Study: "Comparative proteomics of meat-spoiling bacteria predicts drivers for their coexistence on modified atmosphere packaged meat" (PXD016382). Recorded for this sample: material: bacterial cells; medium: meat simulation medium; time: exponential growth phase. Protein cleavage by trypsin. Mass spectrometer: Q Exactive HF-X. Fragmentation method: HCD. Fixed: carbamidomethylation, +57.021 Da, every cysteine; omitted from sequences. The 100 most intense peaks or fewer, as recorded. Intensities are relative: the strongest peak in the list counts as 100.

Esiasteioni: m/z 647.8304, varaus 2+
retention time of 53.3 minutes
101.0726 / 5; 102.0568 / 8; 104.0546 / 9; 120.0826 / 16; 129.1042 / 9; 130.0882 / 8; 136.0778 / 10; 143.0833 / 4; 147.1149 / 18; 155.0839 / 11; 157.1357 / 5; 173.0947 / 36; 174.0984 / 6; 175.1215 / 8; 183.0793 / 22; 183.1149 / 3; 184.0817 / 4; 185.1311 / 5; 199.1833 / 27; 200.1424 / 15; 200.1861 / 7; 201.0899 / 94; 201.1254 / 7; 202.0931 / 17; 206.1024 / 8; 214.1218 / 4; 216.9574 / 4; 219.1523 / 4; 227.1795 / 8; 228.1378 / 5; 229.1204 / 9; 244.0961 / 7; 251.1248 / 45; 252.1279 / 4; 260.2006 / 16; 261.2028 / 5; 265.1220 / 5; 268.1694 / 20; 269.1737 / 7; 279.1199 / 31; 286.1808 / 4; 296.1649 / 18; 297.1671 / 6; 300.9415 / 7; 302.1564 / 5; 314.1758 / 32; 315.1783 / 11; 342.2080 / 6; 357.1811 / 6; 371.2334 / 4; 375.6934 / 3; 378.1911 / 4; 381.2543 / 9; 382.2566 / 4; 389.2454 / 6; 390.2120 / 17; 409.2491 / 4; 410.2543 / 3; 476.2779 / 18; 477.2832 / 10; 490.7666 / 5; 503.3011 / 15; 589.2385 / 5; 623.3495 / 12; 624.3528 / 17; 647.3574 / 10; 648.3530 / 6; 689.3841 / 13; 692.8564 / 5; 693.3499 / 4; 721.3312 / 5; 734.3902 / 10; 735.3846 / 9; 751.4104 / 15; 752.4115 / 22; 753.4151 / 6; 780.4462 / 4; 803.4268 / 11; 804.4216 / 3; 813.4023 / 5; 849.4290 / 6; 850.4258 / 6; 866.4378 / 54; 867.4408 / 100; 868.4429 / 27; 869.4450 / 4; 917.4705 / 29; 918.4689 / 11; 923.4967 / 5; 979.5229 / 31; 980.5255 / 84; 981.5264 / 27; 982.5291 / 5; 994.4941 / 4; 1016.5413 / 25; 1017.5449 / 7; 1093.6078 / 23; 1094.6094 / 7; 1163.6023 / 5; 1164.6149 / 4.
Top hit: MFVNNWLSQR - 99%
Mods: none
Mass error: +13.4 ppm
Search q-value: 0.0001
Source protein: 2-succinylbenzoate--CoA ligase (menE, A0A291KHQ6)
Position in protein: 1-10
Species: Brochothrix thermosphacta
Neutral mass: 1293.646 Da
Order taken from the database: S8-Q9
Annotated peaks:
mz,ion
101.07,imm(Q)
104.05,imm(M)
120.08,imm(F)
175.12,y1
251.12,a2
252.13,a2 isotope
279.12,b2
378.19,b3
390.21,y3
503.30,y4
689.38,y5
803.43,y6
917.47,y7
918.47,y7 isotope
1016.54,y8
1017.54,y8 isotope
1163.60,y9
1164.61,y9 isotope
Probable co-eluting peptide: EAIIDQFSELK/2 at m/z 646.85, with y1 147.11, b2 201.09, y2 260.20, b3 314.18, y3 389.25, y4 476.28, y5 623.35, y6 751.41, y7 866.44, y8 979.52